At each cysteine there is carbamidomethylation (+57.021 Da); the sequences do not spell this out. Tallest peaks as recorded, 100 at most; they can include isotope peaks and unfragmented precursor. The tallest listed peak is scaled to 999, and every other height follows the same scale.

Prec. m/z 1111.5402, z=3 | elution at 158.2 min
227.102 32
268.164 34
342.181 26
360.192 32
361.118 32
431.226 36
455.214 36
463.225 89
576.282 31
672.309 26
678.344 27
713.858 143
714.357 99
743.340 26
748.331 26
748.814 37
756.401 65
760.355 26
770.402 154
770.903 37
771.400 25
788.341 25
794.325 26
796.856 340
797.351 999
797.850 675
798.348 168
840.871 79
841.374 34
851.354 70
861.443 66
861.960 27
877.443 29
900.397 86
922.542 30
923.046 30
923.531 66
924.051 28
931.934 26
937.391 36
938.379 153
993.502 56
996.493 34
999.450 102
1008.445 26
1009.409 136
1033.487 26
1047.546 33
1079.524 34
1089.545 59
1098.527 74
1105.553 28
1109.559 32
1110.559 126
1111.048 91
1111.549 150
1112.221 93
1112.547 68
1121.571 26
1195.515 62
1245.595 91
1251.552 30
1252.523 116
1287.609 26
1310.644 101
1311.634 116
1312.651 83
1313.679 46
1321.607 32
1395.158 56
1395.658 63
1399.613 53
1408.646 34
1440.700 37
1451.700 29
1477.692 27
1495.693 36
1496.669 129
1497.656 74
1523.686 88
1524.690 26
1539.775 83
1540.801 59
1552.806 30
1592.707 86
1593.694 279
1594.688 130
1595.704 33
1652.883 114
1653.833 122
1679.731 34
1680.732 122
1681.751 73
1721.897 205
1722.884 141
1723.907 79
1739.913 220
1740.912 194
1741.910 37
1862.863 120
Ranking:
- APVYLFEQVQHNLLSPPFGWASGSQ[+0.9840]DSNSR: almost certain
Modifications: deamidation on Q25
Elemental formula: C150H218N40O47
Precursor error: +2.7 ppm
Intensity explained: 60%
Observed mass: 3331.599 Da
Stretches of unproven order: A1-V3, E7-V9, Q10-N12, Q25-D26, S27-R30
Annotation: 268.164 b3 | 342.181 internal PPF | 360.192 internal PVY | 431.226 b4 | 463.225 y4 | 713.858 b12++ | 714.357 b12++ isotope | 748.814 y14++ | 770.402 b13++ | 770.903 b13++ isotope | 771.400 b13++ 2nd isotope | 788.341 y15-H2O++ | 794.325 y7 | 797.351 y15++ | 797.850 y15++ isotope | 798.348 y15++ 2nd isotope | 840.871 y16++ | 841.374 y16++ isotope | 851.354 y8 | 861.443 b15-H2O++ | 861.960 b15-NH3++ | 938.379 y9 | 1009.409 y10 | 1047.546 b9 | 1105.553 parent-H2O+++ | 1195.515 y11 | 1252.523 y12 | 1313.679 b24++ | 1321.607 y24++ | 1395.158 y25++ | 1395.658 y25++ isotope | 1399.613 y13 | 1451.700 y26++ | 1496.669 y14 | 1539.775 b13 | 1593.694 y15 | 1594.688 y15 isotope | 1595.704 y15 2nd isotope | 1652.883 b14 | 1680.732 y16 | 1721.897 b15-H2O | 1739.913 b15 | 1740.912 b15 isotope | 1741.910 b15 2nd isotope

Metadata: Sample: Homo sapiens. Conditions of this sample: run type: fraction series; material: cell lysate tryptic digest; method: 2D SCX-RP UHPLC-MS/MS, long gradients; fraction: SCX 100 mM salt step. Peptides were produced with trypsin as the protease. Fragmented by HCD.